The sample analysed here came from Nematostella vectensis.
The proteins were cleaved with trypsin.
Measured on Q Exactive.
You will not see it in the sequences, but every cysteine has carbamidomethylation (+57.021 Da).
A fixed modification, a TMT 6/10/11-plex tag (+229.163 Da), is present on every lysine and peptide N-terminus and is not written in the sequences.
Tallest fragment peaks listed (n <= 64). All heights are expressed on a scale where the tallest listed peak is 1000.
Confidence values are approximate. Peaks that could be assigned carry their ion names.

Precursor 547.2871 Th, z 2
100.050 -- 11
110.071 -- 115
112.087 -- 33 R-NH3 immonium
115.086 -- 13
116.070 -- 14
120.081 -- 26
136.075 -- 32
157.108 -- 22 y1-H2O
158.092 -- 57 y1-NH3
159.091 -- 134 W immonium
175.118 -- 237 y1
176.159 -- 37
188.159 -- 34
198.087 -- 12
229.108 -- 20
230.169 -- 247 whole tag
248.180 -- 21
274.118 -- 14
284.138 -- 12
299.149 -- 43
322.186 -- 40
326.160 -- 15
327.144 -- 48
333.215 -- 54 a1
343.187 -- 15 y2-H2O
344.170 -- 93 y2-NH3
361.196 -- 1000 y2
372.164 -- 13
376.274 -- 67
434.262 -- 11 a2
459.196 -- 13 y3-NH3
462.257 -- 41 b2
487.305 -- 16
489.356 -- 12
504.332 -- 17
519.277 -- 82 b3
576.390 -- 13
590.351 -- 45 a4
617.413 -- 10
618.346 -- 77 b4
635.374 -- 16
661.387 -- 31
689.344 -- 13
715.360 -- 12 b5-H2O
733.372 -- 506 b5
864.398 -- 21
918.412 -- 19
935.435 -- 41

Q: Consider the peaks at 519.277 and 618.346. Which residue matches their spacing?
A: Taking the difference yields 99.069, in agreement with valine (V), residue mass 99.068.

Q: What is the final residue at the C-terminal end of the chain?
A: Arginine (R).

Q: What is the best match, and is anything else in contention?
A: MTGVDWR, probability 85% / TMGVDWR, probability 5%
The order of two neighbouring residues is in doubt.

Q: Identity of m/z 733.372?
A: The annotation at m/z 733.372 is b5, which stands for the first 5 residues (MTGVD), charge 1+.

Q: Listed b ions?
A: b2, b3, b4 and b5.